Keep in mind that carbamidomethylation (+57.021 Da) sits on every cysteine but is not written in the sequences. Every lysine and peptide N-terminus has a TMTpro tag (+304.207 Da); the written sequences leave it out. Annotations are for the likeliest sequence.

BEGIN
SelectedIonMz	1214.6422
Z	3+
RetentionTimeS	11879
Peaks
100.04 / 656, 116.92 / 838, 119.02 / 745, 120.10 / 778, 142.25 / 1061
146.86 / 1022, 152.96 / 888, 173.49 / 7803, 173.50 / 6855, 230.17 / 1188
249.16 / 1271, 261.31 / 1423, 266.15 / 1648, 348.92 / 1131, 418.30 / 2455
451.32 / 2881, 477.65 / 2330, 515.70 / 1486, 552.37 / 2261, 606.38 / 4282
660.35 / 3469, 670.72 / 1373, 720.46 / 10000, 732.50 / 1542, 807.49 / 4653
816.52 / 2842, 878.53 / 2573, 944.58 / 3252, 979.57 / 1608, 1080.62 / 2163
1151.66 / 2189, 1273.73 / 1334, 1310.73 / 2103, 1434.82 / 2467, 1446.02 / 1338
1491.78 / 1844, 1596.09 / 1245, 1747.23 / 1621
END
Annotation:
451.32 → y_1+
552.37 → y_2+
720.46 → y_4+
807.49 → y_5+
878.53 → y_6+
979.57 → y_7+
1080.62 → y_8+
1151.66 → y_9+
1434.82 → y_12+
418.30 → b_1+
606.38 → b_3+
816.52 → b_5+
944.58 → b_6+
1491.78 → b_11+
Best hit: LSTPLQTNCTASESVVQSPSVATTASPATK, probability 0.90
Error: -1.8 ppm; Share of listed intensity explained: 50%; Residues the ladder does not order: S2-T3, P4-L5, T7-A11, S12-S18, P19-V21, P27-A28

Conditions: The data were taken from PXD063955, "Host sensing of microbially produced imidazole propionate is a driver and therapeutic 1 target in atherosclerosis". Sample origin: Mus musculus. Digestion of the proteins employed trypsin. Measured on Orbitrap Fusion (HCD).